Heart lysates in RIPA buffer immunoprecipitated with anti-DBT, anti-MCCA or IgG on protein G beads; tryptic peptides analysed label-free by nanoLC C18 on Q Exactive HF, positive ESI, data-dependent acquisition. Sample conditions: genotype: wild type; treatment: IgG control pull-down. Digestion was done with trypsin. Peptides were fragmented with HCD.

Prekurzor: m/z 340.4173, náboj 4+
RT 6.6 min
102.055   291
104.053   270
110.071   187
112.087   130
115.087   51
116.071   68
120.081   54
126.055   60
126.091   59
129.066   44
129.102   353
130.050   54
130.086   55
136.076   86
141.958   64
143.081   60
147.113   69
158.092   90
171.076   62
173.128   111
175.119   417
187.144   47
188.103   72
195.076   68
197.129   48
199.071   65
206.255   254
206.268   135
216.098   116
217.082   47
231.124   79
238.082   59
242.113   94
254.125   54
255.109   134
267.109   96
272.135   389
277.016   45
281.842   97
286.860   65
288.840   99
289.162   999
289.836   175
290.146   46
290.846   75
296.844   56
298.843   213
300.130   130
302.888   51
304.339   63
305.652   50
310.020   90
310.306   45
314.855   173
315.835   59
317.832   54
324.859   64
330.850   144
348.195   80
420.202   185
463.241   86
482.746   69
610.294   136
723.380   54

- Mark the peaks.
  102.055,immonium E
104.053,immonium M
110.071,immonium H
112.087,immonium R-NH3
158.092,y1-NH3
175.119,y1
188.103,a2
199.071,b2-NH3
216.098,b2
272.135,y2-NH3
289.162,y2
305.652,b5++
420.202,y3
463.241,b4-H2O
610.294,b5
723.380,b6

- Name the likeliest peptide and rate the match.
  * NTKHEISEMNR (confidence 99%)

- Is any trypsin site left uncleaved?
  Cleavage did not occur after K3; the total is 1.

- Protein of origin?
  Keratin, type II cytoskeletal 5 (Krt5, Q922U2), residues 375 to 385; number of other genes with the same peptide: 1.